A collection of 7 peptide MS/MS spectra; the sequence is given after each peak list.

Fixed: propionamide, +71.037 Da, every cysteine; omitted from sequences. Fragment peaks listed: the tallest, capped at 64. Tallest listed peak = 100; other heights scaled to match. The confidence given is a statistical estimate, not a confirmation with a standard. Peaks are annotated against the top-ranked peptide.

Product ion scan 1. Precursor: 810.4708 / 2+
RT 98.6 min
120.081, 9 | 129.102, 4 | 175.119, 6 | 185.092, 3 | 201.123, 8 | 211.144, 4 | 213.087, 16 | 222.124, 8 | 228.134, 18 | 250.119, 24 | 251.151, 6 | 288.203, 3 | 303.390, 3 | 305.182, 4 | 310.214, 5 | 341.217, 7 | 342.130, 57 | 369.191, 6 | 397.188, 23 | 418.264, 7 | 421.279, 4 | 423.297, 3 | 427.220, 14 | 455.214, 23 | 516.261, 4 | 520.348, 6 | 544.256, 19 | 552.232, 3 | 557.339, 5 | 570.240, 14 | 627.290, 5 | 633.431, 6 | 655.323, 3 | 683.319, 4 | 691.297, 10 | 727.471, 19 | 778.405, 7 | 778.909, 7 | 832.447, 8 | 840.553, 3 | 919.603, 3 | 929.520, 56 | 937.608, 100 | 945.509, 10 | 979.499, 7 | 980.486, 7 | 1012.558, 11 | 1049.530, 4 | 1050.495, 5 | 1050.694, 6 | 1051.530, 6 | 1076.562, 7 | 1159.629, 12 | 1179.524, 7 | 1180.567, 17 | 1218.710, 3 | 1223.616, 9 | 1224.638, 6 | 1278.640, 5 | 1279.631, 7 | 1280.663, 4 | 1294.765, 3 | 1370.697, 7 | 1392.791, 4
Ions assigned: {"y3 +GTK": 305.182, "y4 +I": 418.264, "y7 +PLV": 727.471, "y8 +L": 840.553, "y9 +P": 937.608, "y10 +I": 1050.694, "y12 +DE": 1294.765, "b5": 570.240, "b6 +I": 683.319, "y1-H2O": 129.102, "y9-H2O": 919.603, "b5-H2O": 552.232, "a2": 201.123, "internal-PLV": 310.214, "internal-PDE": 342.130, "internal-IPLP": 421.279, "internal-LPLV": 423.297, "internal-LPDE": 455.214, "internal-PLPLV": 520.348, "internal-PLPLVI": 633.431}
Shortlist:
1. DLPDEIPLPLVIGTK [near certain]
Mods: none
Elemental formula: C75H126N16O23
Intensity explained: 41%
Cleavages seen: 7 of 14
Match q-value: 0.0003

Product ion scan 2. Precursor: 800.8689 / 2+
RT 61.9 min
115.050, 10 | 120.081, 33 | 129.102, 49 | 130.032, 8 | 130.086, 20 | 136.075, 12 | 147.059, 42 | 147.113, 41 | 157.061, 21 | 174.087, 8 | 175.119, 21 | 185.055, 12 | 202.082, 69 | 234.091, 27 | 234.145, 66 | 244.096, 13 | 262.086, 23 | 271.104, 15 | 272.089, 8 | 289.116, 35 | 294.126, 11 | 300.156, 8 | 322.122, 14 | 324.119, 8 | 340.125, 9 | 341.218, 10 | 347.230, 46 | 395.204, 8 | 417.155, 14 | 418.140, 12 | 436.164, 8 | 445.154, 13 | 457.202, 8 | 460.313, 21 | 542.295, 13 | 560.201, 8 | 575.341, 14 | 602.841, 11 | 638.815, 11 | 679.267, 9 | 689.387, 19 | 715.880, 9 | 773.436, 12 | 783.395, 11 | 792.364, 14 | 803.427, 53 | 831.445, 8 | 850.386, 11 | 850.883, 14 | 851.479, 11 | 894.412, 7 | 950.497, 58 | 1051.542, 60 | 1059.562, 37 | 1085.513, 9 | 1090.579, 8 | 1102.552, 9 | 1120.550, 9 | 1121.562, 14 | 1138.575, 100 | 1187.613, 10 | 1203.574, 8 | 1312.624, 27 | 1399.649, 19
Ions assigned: {"y1 +K": 147.113, "y2 +S": 234.145, "y3 +L": 347.230, "y4 +I": 460.313, "y5 +D": 575.341, "y6 +N": 689.387, "y7 +N": 803.427, "y8 +F": 950.497, "y9 +T": 1051.542, "y10 +S": 1138.575, "y11 +C": 1312.624, "y12 +S": 1399.649, "b2 +SN": 202.082, "b3 +S": 289.116, "y1-H2O": 129.102, "y1-NH3": 130.086, "b2-NH3": 185.055, "b3-H2O": 271.104, "b3-NH3": 272.089, "b4-H2O": 445.154, "a2": 174.087, "internal-SC-CO": 234.091, "internal-SC": 262.086, "internal-NNDI": 457.202, "imm. F": 120.081}
Shortlist:
1. SNSCSTFNNDILSK [near certain]
Mods: only the fixed ones
Elemental formula: C65H105N19O26S
Intensity explained: 64%
Cleavages seen: 12 of 13
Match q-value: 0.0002

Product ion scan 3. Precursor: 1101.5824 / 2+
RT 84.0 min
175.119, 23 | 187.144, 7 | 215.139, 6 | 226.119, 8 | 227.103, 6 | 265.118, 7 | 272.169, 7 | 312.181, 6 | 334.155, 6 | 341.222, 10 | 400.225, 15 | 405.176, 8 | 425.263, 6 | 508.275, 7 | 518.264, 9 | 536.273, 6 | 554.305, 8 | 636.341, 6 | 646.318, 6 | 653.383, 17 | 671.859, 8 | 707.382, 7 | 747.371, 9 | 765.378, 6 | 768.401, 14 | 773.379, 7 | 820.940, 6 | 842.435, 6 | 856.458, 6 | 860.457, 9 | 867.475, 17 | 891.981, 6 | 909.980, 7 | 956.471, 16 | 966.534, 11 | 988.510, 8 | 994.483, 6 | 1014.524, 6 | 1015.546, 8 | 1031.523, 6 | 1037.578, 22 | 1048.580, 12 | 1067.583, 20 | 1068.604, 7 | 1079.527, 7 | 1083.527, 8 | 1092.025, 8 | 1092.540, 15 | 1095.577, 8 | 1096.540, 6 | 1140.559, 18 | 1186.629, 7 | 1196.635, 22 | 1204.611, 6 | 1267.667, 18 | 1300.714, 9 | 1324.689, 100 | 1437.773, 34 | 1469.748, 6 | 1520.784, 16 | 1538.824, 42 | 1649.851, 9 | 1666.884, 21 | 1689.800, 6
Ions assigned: {"y1 +R": 175.119, "y2 +H": 312.181, "y3 +L": 425.263, "y4 +E": 554.305, "y5 +V": 653.383, "y6 +D": 768.401, "y7 +V": 867.475, "y8 +V": 966.534, "y9 +T": 1067.583, "y10 +E": 1196.635, "y11 +A": 1267.667, "y12 +G": 1324.689, "y13 +L": 1437.773, "y14 +T": 1538.824, "y15 +Q": 1666.884, "b2 +TY": 265.118, "b5 +TGL": 536.273, "b7 +QT": 765.378, "b19^2": 1014.524, "y5-NH3": 636.341, "y15-NH3": 1649.851, "y17-H2O^2": 909.980, "b4-H2O": 405.176, "b5-H2O": 518.264, "b6-H2O": 646.318, "b7-H2O": 747.371, "b8-H2O": 860.457, "b10-H2O": 988.510, "a5": 508.275, "internal-TL-CO": 187.144, "internal-TL": 215.139}
Shortlist:
1. TYTGLQTLGAETVVDVELHR [near certain]
Mods: none
Elemental formula: C96H156N26O33
Intensity explained: 62%
Cleavages seen: 16 of 19
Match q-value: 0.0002

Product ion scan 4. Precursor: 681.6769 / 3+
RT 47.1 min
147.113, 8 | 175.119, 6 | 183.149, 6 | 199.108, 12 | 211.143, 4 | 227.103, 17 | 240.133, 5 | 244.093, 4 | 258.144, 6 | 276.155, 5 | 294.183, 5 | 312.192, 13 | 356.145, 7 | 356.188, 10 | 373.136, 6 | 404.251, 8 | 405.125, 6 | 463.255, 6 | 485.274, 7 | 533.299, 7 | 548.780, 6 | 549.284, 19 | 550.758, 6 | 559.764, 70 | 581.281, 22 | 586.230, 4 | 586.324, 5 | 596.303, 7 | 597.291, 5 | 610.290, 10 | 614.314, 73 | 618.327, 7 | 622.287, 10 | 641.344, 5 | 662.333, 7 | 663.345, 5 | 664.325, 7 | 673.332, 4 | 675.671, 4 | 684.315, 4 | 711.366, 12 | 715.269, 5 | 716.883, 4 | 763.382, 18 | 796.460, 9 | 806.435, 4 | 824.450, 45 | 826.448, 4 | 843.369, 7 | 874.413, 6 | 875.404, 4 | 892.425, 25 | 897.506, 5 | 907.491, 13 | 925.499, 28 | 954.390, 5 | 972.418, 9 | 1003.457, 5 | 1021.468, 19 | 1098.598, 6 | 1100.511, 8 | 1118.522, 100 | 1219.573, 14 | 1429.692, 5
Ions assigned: {"y1 +K": 147.113, "y2 +E": 276.155, "y3 +K": 404.251, "y5 +EE": 662.333, "y6 +T": 763.382, "y7 +E": 892.425, "y8 +E": 1021.468, "y9 +P": 1118.522, "y9^2": 559.764, "y10 +T": 1219.573, "y10^2": 610.290, "b5": 485.274, "b6 +E": 614.314, "b7 +P": 711.366, "b7^2": 356.188, "b8 +L": 824.450, "b9 +T": 925.499, "b9^2": 463.255, "y2-H2O": 258.144, "y7-H2O": 874.413, "y7-NH3": 875.404, "y8-H2O": 1003.457, "y9-H2O": 1100.511, "y9-H2O^2": 550.758, "b4-NH3^2": 199.108, "b6-H2O": 596.303, "b6-NH3": 597.291, "b8-H2O": 806.435, "b9-H2O": 907.491, "a8": 796.460, "a9": 897.506, "precursor-H2O^3": 675.671, "internal-PL-CO": 183.149, "internal-PL": 211.143, "internal-EP": 227.103, "internal-DGA": 244.093, "internal-PLT-H2O": 294.183, "internal-PLT": 312.192, "internal-PEE": 356.145, "internal-DGAE": 373.136}
Shortlist:
1. KIDGAEPLTPEETEEKEK [near certain]
Mods: none
Elemental formula: C87H143N21O35
Intensity explained: 79%
Cleavages seen: 12 of 17
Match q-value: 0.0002

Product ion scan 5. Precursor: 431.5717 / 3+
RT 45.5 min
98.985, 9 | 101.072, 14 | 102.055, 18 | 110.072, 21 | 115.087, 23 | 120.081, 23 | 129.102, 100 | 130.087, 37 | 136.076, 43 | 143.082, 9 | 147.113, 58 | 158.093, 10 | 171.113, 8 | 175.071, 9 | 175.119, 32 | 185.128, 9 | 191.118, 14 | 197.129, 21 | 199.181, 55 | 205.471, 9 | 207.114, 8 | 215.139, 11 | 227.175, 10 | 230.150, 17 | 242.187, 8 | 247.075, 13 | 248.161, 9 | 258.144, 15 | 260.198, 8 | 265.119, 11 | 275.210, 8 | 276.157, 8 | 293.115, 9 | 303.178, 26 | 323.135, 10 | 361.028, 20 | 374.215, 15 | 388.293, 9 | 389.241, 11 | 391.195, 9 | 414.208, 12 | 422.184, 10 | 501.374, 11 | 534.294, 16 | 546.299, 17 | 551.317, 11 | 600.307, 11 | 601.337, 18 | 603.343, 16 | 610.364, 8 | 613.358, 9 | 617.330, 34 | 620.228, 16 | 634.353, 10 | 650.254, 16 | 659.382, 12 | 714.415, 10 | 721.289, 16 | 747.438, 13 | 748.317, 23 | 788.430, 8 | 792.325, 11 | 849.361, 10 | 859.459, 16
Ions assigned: {"y1 +K": 147.113, "y2 +K": 275.210, "y3 +L": 388.293, "y4 +L": 501.374, "b6": 650.254, "b7 +A": 721.289, "b8 +A": 792.325, "y1-H2O": 129.102, "y1-NH3": 130.087, "imm. Q": 101.072, "imm. E": 102.055, "imm. H": 110.072}
Shortlist:
1. (pyro)-QGNHTEAALLKK [near certain]
Mods: cyclisation to pyroglutamate on the N-terminus
Elemental formula: C56H93N17O18
Intensity explained: 29%
Cleavages seen: 6 of 11
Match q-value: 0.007

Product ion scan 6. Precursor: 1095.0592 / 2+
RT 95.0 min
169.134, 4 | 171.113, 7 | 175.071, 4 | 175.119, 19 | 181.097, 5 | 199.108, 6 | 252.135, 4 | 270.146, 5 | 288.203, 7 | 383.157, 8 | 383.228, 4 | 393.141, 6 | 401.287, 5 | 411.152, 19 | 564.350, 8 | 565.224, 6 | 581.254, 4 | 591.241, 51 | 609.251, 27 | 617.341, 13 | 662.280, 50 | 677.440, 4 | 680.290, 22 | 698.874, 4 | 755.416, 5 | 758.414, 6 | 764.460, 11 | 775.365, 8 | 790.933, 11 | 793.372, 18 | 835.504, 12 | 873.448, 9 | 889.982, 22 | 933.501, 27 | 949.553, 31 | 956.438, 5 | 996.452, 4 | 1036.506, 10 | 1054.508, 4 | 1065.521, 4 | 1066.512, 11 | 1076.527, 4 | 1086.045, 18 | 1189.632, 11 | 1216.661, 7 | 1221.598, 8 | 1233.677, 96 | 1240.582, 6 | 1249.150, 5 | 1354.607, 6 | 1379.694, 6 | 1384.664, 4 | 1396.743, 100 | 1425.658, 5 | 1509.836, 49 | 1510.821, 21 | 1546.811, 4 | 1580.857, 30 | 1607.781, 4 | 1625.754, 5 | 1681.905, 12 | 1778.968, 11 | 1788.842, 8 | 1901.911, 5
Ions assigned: {"y1 +R": 175.119, "y2 +L": 288.203, "y3 +L": 401.287, "y4 +Y": 564.350, "y5 +L": 677.440, "y6 +S": 764.460, "y7 +A": 835.504, "y8 +N": 949.553, "y10 +HF": 1233.677, "y10^2": 617.341, "y11 +Y": 1396.743, "y11^2": 698.874, "y12 +L": 1509.836, "y12^2": 755.416, "y13 +A": 1580.857, "y13^2": 790.933, "y14 +T": 1681.905, "y15 +P": 1778.968, "y15^2": 889.982, "y16^2 +S": 933.501, "b4": 411.152, "b6 +PT": 609.251, "b7 +A": 680.290, "b8 +L": 793.372, "b9 +Y": 956.438, "b12 +HFN": 1354.607, "b13 +A": 1425.658, "b15 +SL": 1625.754, "b16 +Y": 1788.842, "b17 +L": 1901.911, "y10-NH3": 1216.661, "b4-H2O": 393.141, "b6-H2O": 591.241, "b7-H2O": 662.280, "b8-H2O": 775.365, "a2": 181.097, "a4": 383.157, "a6": 581.254, "precursor-H2O^2": 1086.045, "internal-PT-CO": 171.113, "internal-PT": 199.108, "internal-PTA-H2O": 252.135, "internal-PTA": 270.146, "internal-PTAL": 383.228}
Shortlist:
1. (pyro)-QPDSPTALYHFNASLYLLR [near certain]
Mods: cyclisation to pyroglutamate on the N-terminus
Elemental formula: C102H149N25O29
Intensity explained: 85%
Cleavages seen: 15 of 18
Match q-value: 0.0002

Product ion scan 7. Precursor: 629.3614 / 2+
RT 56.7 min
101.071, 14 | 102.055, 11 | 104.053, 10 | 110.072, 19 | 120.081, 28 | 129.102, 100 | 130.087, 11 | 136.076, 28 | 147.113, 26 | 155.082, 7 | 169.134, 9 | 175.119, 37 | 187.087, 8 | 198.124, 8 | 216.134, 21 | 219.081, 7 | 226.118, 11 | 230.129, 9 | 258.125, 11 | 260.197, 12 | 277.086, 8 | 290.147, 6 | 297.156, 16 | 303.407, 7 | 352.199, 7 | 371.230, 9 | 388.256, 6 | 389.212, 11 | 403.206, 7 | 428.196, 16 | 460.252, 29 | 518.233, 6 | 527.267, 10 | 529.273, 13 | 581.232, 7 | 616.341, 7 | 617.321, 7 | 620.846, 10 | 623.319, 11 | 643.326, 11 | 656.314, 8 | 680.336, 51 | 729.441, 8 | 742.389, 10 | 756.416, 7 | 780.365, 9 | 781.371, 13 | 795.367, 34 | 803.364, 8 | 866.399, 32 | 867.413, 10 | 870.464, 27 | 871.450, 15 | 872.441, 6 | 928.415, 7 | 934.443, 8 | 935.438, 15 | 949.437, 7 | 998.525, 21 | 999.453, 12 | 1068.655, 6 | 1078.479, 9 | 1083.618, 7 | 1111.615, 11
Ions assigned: {"y1 +K": 147.113, "y2 +L": 260.197, "y3 +Q": 388.256, "b4": 529.273, "b7 +LLD": 870.464, "b8 +Q": 998.525, "b9 +L": 1111.615, "y1-H2O": 129.102, "y1-NH3": 130.087, "y3-NH3": 371.230, "a9": 1083.618, "precursor-NH3^2": 620.846, "imm. Q": 101.071, "imm. E": 102.055}
Shortlist:
1. RKEDLLDQLK [very likely]
Mods: none
Elemental formula: C54H96N16O18
Intensity explained: 30%
Cleavages seen: 4 of 9
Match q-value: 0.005

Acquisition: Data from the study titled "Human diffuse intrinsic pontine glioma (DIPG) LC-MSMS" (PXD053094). The sample was obtained from Homo sapiens. Sample details: material: anti-Flag immunoprecipitate from whole-cell lysate; extract: Flag affinity pull-down, SDS-PAGE gel bands. The sample was digested using trypsin. Peptides were fragmented with HCD and the spectra were recorded on Q Exactive HF.